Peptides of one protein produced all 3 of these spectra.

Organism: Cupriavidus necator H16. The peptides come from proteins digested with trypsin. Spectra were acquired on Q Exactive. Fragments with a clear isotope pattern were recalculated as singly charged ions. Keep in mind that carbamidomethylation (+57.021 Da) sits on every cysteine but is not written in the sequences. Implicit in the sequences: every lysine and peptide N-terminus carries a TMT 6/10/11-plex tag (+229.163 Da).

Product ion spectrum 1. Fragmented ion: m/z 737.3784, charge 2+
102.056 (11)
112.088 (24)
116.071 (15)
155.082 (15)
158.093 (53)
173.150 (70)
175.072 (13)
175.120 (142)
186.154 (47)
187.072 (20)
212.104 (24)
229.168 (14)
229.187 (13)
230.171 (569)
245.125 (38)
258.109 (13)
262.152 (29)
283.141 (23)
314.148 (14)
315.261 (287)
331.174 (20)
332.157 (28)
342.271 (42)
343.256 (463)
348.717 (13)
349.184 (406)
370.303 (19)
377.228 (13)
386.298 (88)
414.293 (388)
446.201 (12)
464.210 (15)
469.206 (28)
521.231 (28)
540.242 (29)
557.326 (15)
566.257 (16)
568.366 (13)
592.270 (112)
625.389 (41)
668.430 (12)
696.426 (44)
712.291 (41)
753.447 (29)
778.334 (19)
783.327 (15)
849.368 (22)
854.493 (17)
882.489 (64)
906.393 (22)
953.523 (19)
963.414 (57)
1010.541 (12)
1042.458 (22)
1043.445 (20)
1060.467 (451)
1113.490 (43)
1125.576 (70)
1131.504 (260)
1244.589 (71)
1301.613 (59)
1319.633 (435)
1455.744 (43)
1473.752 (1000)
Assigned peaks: 102.06 = Imm-E; 112.09 = Imm-R-NH3; 155.08 = internal PG; 158.09 = y1-NH3; 175.07 = internal SS; 175.12 = y1; 187.07 = internal GE; 212.10 = internal PGG; 230.17 = intact tag; 245.13 = y2-NH3; 258.11 = internal AGE; 262.15 = y2; 283.14 = internal APGG; 315.26 = a1; 331.17 = y3-H2O; 332.16 = y3-NH3; 343.26 = b1; 349.18 = y3; 386.30 = a2; 414.29 = b2; 446.20 = y4-H2O; 464.21 = y4; 469.21 = internal PGGAGE; 521.23 = y5; 566.26 = y13²⁺; 568.37 = b4; 592.27 = y6; 625.39 = b5; 668.43 = a6; 696.43 = b6; 753.45 = b7; 778.33 = y8; 849.37 = y9; 854.49 = a8; 882.49 = b8; 906.39 = y10; 953.52 = b9; 963.41 = y11; 1010.54 = b10; 1042.46 = y12-H2O; 1043.45 = y12-NH3; 1060.47 = y12; 1113.49 = y13-H2O; 1125.58 = b11; 1131.50 = y13; 1473.75 = precursor
Suggested sequence: IAPGGAGEAGDSSR, 0.99

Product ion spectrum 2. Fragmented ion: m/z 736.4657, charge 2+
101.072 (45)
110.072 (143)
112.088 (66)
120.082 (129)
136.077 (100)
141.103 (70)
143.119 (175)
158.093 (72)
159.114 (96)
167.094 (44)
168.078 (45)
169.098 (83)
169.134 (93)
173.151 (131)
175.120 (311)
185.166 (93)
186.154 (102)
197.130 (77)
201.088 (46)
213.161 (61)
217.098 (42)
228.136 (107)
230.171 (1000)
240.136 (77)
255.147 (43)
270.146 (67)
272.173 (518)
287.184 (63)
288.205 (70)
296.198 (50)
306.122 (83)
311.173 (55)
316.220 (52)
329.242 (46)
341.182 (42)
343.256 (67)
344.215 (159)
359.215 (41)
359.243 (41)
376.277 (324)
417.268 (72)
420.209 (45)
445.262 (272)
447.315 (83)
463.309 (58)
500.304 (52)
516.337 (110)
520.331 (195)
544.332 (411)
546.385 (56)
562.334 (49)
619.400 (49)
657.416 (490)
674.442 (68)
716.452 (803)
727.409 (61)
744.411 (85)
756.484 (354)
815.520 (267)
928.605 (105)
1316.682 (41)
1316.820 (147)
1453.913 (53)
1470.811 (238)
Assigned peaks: 169.13 = internal VP-CO; 185.17 = internal VI-CO; 197.13 = internal VP; 213.16 = internal VI; 230.17 = intact tag; 296.20 = internal VPV; 316.22 = a1; 341.18 = internal PVGS; 344.22 = b1; 376.28 = y1; 417.27 = a2; 445.26 = b2; 463.31 = y2; 516.34 = a3; 520.33 = y3; 544.33 = b3; 619.40 = y4; 657.42 = b4; 716.45 = y5; 756.48 = b5; 815.52 = y6; 928.61 = y7
Suggested sequence: NTVIVPVGSK, 0.99

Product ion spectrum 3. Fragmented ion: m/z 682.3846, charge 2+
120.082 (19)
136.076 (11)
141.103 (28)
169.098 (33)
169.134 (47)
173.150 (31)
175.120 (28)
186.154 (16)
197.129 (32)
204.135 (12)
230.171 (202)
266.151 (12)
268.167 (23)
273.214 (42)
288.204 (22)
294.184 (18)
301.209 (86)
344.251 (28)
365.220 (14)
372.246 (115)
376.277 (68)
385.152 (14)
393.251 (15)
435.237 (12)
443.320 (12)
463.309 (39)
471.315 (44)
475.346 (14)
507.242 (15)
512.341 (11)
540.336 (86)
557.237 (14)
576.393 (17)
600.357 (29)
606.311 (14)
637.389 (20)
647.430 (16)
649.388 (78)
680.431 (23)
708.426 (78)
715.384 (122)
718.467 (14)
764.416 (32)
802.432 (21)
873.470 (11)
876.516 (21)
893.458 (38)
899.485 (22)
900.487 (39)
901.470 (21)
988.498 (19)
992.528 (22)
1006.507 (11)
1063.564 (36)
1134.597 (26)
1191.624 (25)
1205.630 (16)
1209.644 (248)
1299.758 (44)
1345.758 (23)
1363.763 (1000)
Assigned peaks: 230.17 = intact tag; 273.21 = a1; 301.21 = b1; 344.25 = a2; 372.25 = b2; 376.28 = y1; 443.32 = a3; 463.31 = y2; 471.32 = b3; 600.36 = b4; 649.39 = y3; 715.38 = b5; 764.42 = y4; 873.47 = a6; 893.46 = y5; 901.47 = b6; 988.50 = b7; 992.53 = y6; 1063.56 = y7; 1363.76 = precursor
Suggested sequence: AAVEDWSK, 0.99

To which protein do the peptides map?
NAD-glutamate dehydrogenase (gudB, Q0KBX7).